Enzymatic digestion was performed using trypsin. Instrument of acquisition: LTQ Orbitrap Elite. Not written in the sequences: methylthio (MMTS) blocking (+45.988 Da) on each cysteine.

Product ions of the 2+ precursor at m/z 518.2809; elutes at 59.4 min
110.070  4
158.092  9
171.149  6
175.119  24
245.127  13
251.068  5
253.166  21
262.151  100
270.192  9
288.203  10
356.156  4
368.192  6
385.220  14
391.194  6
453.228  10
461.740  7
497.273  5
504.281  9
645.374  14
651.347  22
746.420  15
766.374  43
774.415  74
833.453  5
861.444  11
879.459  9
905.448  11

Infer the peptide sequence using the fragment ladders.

The precursor ion at m/z 518.2809 carries charge 2+, so its neutral mass is 1034.547 Da.

The y ladder begins at 19.018 (water plus a proton) and is read from the C-terminus:
y1 175.119: +156.101 = R
y2 262.151: +87.032 = S
y3 391.194: +129.043 = E
y4 504.281: +113.087 = L/I
y5 651.347: +147.066 = F
y6 766.374: +115.027 = D
Interval from the last y ion to the full peptide (MH+): 269.18 = a mass that would fit L/I + R

b series, reading in from the N-terminus, initial value a proton (1.007):
b2 270.192: +269.185 = a mass that would fit L/I + R
b3 385.220: +115.028 = D
b5 645.374: +260.154 = a mass that would fit F + L/I
b6 774.415: +129.041 = E
b7 861.444: +87.029 = S
Mass difference, last b ion to MH+ minus H2O: 156.10 = R

Reading, N- to C-terminus: (269.185 Da)DFLESR (unresolved stretches are given as masses). L is written for L/I.

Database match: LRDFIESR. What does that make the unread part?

LR accounts for the 269.185 gap (calc. 269.185).
Its calculated mass is 1034.551 Da, and the precursor gives 1034.547.

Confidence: 99%
Labelled peaks: 175.12 is y1; 262.15 is y2; 391.19 is y3; 504.28 is y4; 651.35 is y5; 766.37 is y6; 461.74 is y7²⁺; 270.19 is b2; 385.22 is b3; 645.37 is b5; 774.42 is b6; 861.44 is b7; 158.09 is y1-NH3; 245.13 is y2-NH3; 905.45 is y7-NH3; 453.23 is y7-NH3²⁺; 253.17 is b2-NH3; 368.19 is b3-NH3; 746.42 is a6; 833.45 is a7